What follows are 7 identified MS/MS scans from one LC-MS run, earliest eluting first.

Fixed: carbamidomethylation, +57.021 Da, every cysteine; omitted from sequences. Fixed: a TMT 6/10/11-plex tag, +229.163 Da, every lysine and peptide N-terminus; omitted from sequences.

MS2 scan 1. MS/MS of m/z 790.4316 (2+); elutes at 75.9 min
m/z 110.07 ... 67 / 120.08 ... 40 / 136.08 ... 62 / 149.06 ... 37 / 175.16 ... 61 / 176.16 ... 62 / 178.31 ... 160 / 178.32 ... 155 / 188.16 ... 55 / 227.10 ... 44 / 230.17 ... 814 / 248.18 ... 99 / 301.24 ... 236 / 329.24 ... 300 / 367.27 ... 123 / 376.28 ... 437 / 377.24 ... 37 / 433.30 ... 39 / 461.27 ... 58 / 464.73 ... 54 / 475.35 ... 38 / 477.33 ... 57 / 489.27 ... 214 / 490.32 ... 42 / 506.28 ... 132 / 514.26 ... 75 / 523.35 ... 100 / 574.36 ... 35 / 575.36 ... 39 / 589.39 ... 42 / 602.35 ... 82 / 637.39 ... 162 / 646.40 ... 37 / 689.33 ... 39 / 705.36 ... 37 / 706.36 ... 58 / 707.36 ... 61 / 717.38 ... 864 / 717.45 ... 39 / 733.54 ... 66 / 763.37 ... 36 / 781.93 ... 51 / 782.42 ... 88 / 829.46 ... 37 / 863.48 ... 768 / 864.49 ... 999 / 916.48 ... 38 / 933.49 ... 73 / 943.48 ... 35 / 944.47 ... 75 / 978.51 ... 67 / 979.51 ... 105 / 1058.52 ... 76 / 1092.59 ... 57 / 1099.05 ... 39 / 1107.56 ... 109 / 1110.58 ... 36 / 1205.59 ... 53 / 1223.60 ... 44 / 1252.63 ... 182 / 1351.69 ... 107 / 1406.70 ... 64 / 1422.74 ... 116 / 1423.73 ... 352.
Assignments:
ion	m/z
imm F	120.08
intact tag	230.17
a1	301.24
b1	329.24
y1	376.28
a2	461.27
b2	489.27
y2	523.35
a3	574.36
b3	602.35
y3	637.39
b4	717.38
y5	863.48
b6	943.48
y6	978.51
What it could be:
- VCLDPENFK: secure, 99%
Modifications: only the fixed ones | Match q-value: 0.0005

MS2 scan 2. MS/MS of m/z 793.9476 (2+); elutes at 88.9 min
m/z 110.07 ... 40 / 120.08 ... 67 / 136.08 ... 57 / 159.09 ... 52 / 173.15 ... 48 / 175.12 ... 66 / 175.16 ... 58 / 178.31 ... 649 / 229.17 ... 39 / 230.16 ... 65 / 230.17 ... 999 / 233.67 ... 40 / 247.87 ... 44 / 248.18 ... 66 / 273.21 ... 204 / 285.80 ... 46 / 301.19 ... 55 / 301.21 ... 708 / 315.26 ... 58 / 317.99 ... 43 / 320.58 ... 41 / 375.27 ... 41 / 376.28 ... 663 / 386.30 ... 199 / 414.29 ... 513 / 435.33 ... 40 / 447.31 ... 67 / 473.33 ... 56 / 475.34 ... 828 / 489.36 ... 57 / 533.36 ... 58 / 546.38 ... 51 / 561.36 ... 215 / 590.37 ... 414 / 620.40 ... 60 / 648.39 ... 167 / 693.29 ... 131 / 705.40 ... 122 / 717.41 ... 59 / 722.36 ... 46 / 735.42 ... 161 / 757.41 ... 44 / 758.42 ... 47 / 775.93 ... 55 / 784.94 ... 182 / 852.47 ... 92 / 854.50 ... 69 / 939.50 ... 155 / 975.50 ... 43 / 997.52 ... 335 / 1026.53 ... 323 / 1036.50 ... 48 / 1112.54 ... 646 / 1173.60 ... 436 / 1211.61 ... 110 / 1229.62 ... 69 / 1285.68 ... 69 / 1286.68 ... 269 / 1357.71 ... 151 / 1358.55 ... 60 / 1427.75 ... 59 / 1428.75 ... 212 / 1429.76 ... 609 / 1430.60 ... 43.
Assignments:
ion	m/z
imm F	120.08
intact tag	230.17
a1	273.21
b1	301.21
y1	376.28
a2	386.30
b2	414.29
y2	475.34
a3	533.36
b3	561.36
y3	590.37
a4	620.40
b4	648.39
y4	705.40
b5-H2O	717.41
b5	735.42
precursor-H2O^2	784.94
y5	852.47
y6	939.50
b7	997.52
y7	1026.53
b8	1112.54
y8	1173.60
b9	1211.61
y9	1286.68
What it could be:
- AIFSSFDDVK: secure, 99%
Modifications: only the fixed ones | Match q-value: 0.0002

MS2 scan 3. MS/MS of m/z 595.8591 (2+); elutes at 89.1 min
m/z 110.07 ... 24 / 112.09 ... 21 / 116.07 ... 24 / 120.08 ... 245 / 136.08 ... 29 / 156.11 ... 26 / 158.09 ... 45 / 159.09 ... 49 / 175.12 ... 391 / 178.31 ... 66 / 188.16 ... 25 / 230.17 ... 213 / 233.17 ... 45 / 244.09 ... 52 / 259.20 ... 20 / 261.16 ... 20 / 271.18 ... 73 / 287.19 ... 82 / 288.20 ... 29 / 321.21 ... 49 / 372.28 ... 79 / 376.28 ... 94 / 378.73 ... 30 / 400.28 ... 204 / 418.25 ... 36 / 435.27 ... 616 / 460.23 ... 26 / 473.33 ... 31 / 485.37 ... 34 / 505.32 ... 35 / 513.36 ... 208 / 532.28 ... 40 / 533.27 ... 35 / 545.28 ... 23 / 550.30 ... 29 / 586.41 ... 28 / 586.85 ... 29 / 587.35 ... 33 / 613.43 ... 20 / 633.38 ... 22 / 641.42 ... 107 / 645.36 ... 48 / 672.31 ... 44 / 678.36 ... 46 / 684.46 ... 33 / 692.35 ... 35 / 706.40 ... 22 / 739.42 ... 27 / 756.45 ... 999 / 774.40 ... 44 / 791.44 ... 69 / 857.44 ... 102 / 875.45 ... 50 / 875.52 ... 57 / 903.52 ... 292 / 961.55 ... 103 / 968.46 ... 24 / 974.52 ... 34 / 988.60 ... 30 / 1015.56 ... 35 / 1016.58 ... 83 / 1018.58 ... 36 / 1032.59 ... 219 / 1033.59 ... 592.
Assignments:
ion	m/z
imm R-NH3	112.09
imm F	120.08
y1-NH3	158.09
y1	175.12
intact tag	230.17
int. FI-CO	233.17
int. QD	244.09
a1	259.20
int. FI	261.16
y2-NH3	271.18
b1	287.19
y2	288.20
a2	372.28
b2	400.28
y3-NH3	418.25
y3	435.27
a3	485.37
b3	513.36
y4-NH3	533.27
y4	550.30
precursor-H2O^2	586.85
precursor-NH3^2	587.35
a4	613.43
b4	641.42
y5	678.36
b5-NH3	739.42
b5	756.45
y6	791.44
a6	875.52
b6	903.52
What it could be:
- GLIQDFIR: secure, 99%
Modifications: only the fixed ones | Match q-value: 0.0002
Probably mixed in: DAEFFEWQEK, 3+, precursor 596.31. Ions: y1 376.28, y2 505.32, b3 545.28, y3 633.38, b4 692.35, b6 968.46

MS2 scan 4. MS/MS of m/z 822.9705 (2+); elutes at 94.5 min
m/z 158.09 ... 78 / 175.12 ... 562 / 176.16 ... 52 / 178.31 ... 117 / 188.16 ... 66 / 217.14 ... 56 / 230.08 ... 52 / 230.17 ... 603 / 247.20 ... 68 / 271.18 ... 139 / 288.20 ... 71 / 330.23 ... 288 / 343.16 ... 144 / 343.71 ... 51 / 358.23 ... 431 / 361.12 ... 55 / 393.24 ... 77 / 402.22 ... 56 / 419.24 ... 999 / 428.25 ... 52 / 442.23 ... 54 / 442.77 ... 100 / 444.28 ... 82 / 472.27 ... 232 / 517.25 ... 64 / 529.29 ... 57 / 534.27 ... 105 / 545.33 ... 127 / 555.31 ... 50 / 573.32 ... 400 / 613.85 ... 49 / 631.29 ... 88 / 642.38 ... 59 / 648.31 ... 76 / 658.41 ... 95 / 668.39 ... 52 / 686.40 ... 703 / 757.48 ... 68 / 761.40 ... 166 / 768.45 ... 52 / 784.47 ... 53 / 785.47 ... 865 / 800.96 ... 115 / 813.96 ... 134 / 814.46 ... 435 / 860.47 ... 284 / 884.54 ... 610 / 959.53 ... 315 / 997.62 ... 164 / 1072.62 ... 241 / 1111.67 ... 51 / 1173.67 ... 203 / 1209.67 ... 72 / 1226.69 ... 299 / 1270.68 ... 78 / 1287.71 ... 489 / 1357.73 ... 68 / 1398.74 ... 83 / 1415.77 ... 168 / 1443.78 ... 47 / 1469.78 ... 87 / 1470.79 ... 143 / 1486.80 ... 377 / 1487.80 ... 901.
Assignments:
ion	m/z
y1-NH3	158.09
y1	175.12
int. ND	230.08
intact tag	230.17
y2-NH3	271.18
y2	288.20
a1	330.23
int. LND	343.16
b1	358.23
int. NDM	361.12
y3-NH3	402.22
y3	419.24
int. NTLV	428.25
int. VLND	442.23
a2	444.28
b2	472.27
y4-NH3	517.25
y4	534.27
a3	545.33
b3-H2O	555.31
b3	573.32
y5-NH3	631.29
y5	648.31
a4	658.41
b4-H2O	668.39
b4	686.40
a5	757.48
y6	761.40
b5-NH3	768.45
b5	785.47
precursor-H2O^2	813.96
precursor-NH3^2	814.46
y7	860.47
b6	884.54
y8	959.53
b7	997.62
y9	1072.62
b8	1111.67
y10	1173.67
b9-NH3	1209.67
b9	1226.69
y11-NH3	1270.68
y11	1287.71
b10	1357.73
What it could be:
- QNTLVVLNDMLR: secure, 99%
Modifications: only the fixed ones | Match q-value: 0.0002

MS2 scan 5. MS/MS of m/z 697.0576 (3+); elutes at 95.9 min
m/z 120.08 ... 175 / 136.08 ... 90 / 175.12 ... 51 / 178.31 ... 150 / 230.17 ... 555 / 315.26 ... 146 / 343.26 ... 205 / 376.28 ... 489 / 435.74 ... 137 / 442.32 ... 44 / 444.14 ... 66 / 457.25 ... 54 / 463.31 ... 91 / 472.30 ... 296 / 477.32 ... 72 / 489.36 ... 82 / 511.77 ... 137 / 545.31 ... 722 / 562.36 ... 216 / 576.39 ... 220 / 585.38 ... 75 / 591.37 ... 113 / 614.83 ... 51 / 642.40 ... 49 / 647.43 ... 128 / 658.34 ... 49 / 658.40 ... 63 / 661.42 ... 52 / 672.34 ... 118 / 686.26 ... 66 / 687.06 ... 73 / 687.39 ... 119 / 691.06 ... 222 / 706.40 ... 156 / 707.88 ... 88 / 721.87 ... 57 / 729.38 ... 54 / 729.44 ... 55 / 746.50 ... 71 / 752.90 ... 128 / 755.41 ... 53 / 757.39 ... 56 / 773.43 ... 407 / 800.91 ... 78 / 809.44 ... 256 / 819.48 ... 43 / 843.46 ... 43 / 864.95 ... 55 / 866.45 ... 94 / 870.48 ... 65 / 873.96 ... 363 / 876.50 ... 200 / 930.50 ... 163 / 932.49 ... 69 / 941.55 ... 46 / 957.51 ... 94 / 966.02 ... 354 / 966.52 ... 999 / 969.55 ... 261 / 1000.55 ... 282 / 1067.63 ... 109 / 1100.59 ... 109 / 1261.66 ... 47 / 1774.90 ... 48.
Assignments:
ion	m/z
intact tag	230.17
a1	315.26
b1	343.26
y1	376.28
y2	477.32
y3	591.37
b4	658.40
precursor-H2O^3	691.06
y4	706.40
y11-NH3^2	707.88
b5	773.43
y5	819.48
y14-H2O^2	864.95
b6	870.48
y14^2	873.96
y6	876.50
a7	941.55
b7	969.55
b8	1100.59
What it could be:
- LSLDDPVMIGLDNTK: secure, 98%
Modifications: only the fixed ones | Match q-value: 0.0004

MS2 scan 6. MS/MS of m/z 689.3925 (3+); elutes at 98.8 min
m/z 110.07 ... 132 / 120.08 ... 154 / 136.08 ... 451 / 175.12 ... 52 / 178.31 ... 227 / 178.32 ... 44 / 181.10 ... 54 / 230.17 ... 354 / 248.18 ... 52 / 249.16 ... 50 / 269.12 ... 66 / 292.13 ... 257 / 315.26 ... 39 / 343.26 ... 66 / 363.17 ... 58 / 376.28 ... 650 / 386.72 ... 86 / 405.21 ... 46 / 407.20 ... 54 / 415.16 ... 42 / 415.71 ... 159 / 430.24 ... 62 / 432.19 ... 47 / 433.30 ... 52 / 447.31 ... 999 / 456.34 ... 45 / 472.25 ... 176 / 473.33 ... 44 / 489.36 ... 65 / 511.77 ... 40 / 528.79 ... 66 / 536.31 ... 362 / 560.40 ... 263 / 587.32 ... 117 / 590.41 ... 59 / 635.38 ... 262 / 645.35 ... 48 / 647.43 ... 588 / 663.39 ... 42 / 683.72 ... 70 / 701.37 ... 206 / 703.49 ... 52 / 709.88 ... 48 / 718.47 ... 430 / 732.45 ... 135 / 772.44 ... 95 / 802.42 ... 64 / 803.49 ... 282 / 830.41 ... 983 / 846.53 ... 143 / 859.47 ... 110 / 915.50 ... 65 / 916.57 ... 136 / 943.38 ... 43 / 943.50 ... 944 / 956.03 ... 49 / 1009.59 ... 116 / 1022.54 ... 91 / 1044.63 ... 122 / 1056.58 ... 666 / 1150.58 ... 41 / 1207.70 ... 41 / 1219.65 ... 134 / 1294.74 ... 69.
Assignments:
ion	m/z
imm H	110.07
imm F	120.08
imm Y	136.08
intact tag	230.17
a1	315.26
b1	343.26
y1	376.28
y4^2	386.72
int. LQY	405.21
y5^2	430.24
b2	456.34
y6^2	511.77
y2	536.31
y3	635.38
precursor-NH3^3	683.72
b4	732.45
y4	772.44
b5	803.49
y5	859.47
b6	916.57
y6	1022.54
b7	1044.63
b8	1207.70
b9	1294.74
What it could be:
- LLFEALQYSHVCK: secure, 99%
Modifications: only the fixed ones | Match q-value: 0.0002
Probably mixed in: DELNEIIYQASIAK, 3+, precursor 689.06. Ions: y2 447.31, y3 560.40, b3 587.32, y4 647.43, b4 701.37, y5 718.47, b5 830.41, y6 846.53, b6 943.50, y7 1009.59, b7 1056.58, b8 1219.65

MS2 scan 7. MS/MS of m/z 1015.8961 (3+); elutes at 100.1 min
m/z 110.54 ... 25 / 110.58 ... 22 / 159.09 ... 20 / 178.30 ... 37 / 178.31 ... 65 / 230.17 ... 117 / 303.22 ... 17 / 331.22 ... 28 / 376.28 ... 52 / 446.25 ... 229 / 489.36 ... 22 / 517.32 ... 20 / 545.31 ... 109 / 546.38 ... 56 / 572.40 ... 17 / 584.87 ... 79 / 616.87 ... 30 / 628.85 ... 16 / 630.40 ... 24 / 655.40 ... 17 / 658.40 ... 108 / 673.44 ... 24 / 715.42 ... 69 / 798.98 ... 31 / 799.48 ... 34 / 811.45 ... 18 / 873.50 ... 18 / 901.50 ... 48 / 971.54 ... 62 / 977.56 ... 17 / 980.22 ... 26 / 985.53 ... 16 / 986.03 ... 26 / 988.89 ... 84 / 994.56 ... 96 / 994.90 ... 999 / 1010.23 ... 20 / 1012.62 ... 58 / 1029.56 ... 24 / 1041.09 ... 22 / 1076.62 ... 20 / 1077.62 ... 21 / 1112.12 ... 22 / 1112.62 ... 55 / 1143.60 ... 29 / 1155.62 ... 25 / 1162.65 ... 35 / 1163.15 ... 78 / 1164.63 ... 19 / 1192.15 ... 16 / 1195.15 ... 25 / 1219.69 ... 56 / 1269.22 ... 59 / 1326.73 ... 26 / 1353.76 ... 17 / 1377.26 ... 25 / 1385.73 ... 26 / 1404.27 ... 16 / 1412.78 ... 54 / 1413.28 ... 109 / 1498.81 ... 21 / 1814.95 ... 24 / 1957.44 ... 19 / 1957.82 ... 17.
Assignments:
ion	m/z
imm W	159.09
intact tag	230.17
a1	303.22
b1	331.22
y1	376.28
b2	446.25
y2	489.36
a3	517.32
b3	545.31
y3-CH4SO	572.40
y8-CH4SO^2	584.87
y8^2	616.87
a4	630.40
b4	658.40
y4-CH4SO	673.44
b5	715.42
a6	873.50
b6	901.50
b15^2	985.53
b15^2 13C	986.03
precursor-CH4SO^3	994.56
precursor-NH3^3	1010.23
y7-CH4SO	1012.62
b7	1029.56
y7	1076.62
y7 13C	1077.62
b8	1143.60
b10	1385.73
b11	1498.81
What it could be:
- TDVIGWQNIELISDRPLETM(+15.99)LK: secure, 99%
Modifications: oxidation on M20 | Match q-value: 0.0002

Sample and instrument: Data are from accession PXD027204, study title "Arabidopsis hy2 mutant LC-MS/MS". The sample originates from Arabidopsis thaliana. The sample: strain: Col-4; material: seedlings; genotype: wild type; medium: half-strength Murashige and Skoog, 1% sucrose, agar; fraction: 5. The proteins had been digested by trypsin. Note that the data were acquired on Orbitrap Fusion Lumos with HCD fragmentation.